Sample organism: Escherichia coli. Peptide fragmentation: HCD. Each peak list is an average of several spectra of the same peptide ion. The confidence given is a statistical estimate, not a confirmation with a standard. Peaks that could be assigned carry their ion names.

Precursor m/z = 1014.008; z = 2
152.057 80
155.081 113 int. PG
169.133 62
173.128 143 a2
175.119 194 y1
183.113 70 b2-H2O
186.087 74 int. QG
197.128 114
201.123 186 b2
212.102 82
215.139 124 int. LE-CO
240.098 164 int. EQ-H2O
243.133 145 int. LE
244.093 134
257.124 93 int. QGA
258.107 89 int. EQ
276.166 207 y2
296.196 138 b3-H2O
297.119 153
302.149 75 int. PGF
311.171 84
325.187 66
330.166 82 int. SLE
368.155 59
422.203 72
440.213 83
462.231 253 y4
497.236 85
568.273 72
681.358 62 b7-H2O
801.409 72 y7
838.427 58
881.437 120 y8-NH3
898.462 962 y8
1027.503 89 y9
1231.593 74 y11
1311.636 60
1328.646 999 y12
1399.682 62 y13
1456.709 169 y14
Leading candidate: ISLEQGAPGFEPPLEGETR [0.99]
PTMs: none
Monoisotopic mass: 2026.0007 Da
Explained intensity: 79%
Backbone bonds with an ion: 11 of 18